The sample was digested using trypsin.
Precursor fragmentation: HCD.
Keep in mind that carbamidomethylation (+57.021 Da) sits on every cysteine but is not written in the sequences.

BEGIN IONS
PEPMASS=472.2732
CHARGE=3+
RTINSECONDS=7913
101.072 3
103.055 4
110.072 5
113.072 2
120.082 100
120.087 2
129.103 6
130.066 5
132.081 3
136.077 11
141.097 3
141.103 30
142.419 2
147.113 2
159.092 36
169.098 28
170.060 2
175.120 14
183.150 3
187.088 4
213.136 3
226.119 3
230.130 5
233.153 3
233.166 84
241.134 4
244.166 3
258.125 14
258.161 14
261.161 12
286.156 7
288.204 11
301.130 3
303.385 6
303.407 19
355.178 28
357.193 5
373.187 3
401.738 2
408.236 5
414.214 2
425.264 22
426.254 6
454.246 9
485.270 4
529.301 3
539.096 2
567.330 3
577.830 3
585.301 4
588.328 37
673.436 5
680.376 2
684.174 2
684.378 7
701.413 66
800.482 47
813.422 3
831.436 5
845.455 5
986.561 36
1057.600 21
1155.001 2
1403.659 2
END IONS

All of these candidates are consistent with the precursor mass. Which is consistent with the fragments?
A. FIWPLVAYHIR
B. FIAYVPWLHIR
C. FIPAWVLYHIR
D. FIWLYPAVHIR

FIPAWVLYHIR, listed as C. Ion matches (b and y): 7 for A, 6 for B, 12 for C and 6 for D.

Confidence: confident
Peak assignments: 120.082 imm. F, 233.166 a2, 701.413 y5, 800.482 y6, 588.328 y4, 159.092 imm. W, 986.561 y7, 141.103 int(PA-CO), 169.098 int(PA), 355.178 int(PAW), 425.264 y3, 1057.600 y8, 175.120 y1, 258.125 int(AW), 261.161 b2, 136.077 imm. Y, 288.204 y2, 454.246 int(PAWV), 286.156 y4-NH3(2+), 110.072 imm. H, 230.130 int(AW-CO), 408.236 y3-NH3, 357.193 int(AWV), 485.270 y7-NH3(2+), 301.130 int(YH), 567.330 int(PAWVL), 577.830 y9(2+), 213.136 y3(2+), 529.301 y8(2+), 414.214 int(LYH)